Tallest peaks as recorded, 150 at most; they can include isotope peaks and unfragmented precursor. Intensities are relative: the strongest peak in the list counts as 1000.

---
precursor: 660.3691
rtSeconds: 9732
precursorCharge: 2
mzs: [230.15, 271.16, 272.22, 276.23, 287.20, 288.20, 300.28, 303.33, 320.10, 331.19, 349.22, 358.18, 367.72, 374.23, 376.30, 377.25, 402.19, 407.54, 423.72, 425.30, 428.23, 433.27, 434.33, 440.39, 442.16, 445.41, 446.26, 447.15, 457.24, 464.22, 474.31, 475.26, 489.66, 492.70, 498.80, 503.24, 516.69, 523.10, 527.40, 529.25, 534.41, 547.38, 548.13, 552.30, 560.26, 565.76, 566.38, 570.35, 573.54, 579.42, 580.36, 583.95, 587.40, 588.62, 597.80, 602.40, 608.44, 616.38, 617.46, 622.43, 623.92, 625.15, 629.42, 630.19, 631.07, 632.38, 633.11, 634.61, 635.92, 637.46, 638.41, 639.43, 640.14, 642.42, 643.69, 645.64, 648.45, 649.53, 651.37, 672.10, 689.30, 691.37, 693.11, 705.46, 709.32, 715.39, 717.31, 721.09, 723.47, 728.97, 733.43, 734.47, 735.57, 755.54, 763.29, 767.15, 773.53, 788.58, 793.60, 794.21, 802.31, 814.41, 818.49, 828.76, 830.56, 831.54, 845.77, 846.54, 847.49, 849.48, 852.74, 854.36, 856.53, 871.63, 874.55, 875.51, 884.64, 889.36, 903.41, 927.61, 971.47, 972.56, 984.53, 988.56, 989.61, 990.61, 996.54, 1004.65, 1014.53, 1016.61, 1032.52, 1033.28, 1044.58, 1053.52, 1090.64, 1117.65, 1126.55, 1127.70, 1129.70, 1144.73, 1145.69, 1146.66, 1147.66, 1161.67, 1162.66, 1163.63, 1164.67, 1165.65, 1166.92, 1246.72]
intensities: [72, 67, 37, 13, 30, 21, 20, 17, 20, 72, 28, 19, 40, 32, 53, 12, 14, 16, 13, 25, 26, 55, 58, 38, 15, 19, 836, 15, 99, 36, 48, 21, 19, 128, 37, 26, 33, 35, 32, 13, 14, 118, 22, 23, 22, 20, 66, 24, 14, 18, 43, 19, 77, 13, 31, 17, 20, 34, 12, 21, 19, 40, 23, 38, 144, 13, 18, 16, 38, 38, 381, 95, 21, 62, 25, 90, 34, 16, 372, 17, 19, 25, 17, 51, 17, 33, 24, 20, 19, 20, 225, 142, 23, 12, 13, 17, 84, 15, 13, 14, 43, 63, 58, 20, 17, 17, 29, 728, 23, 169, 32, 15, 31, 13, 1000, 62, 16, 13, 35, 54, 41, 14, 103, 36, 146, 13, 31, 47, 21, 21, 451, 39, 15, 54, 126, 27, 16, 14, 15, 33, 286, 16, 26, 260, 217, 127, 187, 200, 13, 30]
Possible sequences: {"(tmt)-TDTWLWLR": 0.99}
Calculated mass: 1318.7237 Da | Error: -0.0 ppm | Matched intensity: 49% | Bond coverage: 7 of 7 | Residues the ladder does not order: none
Fragment ions: b1 = 331.19, b2-H2O = 428.23, b2 = 446.26, b2 isotope = 447.15, y3-NH3 = 457.24, y3 = 474.31, y3 isotope = 475.26, b3 = 547.38, y4 = 587.40, parent-H2O 2+ = 651.37, a4 = 705.46, b4-H2O = 715.39, b4 = 733.43, y5 = 773.53, a5 = 818.49, b5 = 846.54, b5 isotope = 847.49, y6-H2O = 856.53, y6 = 874.55, y6 isotope = 875.51, y7 = 989.61, y7 isotope = 990.61, a6 = 1004.65, b6-H2O = 1014.53, b6 = 1032.52, a7 = 1117.65, b7 = 1145.69, b7 isotope = 1146.66

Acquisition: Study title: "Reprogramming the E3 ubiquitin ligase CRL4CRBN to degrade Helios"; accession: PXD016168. Sample species: Homo sapiens. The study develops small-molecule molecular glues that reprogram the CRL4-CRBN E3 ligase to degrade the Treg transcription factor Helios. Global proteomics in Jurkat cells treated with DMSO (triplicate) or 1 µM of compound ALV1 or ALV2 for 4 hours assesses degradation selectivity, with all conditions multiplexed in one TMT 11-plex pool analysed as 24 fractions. The sample: run type: fraction series; strain: Jurkat; material: cells; health: T-cell acute lymphoblastic leukemia cell line; time: 4 hours; tmt channels: vehicle (DMSO) x3, ALV1 1 µM, ALV2 1 µM; fraction: 22. Proteins were subjected to digestion with trypsin. Spectra from Orbitrap Fusion Lumos, fragmentation method CID. MS2 resolution: low (0.5 m/z tolerance).